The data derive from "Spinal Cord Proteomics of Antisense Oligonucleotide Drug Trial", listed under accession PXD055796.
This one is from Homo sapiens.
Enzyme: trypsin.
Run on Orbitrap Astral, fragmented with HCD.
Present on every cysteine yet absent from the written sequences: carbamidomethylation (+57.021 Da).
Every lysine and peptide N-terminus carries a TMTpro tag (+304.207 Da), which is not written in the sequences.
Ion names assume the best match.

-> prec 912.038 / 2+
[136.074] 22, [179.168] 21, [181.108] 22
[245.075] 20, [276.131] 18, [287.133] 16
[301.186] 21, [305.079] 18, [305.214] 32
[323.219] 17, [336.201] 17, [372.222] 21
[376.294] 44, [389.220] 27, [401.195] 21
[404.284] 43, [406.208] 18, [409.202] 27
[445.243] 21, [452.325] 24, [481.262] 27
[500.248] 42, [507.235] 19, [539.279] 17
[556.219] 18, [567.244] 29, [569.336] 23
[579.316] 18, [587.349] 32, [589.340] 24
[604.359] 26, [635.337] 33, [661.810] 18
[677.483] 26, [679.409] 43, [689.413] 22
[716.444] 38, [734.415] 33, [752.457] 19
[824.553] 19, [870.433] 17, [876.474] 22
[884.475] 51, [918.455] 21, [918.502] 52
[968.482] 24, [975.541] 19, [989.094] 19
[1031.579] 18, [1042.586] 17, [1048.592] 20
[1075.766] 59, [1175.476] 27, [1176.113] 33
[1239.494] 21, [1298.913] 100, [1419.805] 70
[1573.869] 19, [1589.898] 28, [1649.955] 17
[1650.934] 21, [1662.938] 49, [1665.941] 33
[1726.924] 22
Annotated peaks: tag ion at 305.214, y3-NH3 at 372.222, a1 at 376.294, internal FQL at 389.220, b1 at 404.284, internal LPSF at 445.243, y5-H2O at 569.336, y5 at 587.349, b3 at 679.409, y6 at 734.415, y8 at 918.502, y9 at 1031.579, y12 at 1419.805
Possible peptides: {"VFQLLPSFPTLTR": "almost certain"}
Formula: C81[13C]7H140N18[15N]2O21 | Calculated mass: 1822.0677 Da | Bonds covered: 6 of 12 | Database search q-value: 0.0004 | Taxon: Homo sapiens | Measured neutral mass: 1822.061 Da